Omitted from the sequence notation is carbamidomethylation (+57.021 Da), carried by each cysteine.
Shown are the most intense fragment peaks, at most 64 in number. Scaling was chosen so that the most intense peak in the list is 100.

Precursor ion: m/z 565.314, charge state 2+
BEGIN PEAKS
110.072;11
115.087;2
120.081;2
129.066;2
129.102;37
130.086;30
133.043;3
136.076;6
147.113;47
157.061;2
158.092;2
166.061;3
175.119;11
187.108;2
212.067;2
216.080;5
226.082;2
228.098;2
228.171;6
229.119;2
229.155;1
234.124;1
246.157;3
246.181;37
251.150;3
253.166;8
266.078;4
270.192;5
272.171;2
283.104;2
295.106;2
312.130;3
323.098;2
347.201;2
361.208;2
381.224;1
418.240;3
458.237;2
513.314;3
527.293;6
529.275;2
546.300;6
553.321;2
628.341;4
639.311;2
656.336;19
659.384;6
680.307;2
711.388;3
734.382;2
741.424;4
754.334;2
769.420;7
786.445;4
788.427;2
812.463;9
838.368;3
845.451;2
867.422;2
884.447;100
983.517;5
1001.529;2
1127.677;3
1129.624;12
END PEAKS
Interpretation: LRQEELDVK (0.99)
Modifications: none | Calculated mass: 1128.6139 Da | Intensity explained: 71% | Observed mass: 1128.613 Da | Residues the ladder does not order: L1-R2, Q3-E4
Fragment ions: y1-H2O (129.102), y1-NH3 (130.086), y1 (147.113), y2-H2O (228.171), LD internal (229.119), y2-NH3 (229.155), y2 (246.181), b2-NH3 (253.166), b2 (270.192), y3 (361.208), b3-NH3 (381.224), b4 (527.293), a5 (628.341), b5-NH3 (639.311), b5 (656.336), a6 (741.424), b6 (769.420), b7-NH3 (867.422), b7 (884.447), b8 (983.517), prec (1129.624)

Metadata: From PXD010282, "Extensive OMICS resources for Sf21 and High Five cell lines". Species in the dataset: Spodoptera frugiperda and Trichoplusia ni. Sample details: strain: Sf21; material: cells; extract: tryptic peptides, high pH reversed-phase prefractionated; method: MaxQuant Andromeda peak list, HCD FTMS. Peptides were produced with trypsin as the protease. Where isotope peaks gave a fragment's charge, it was converted to its singly charged m/z.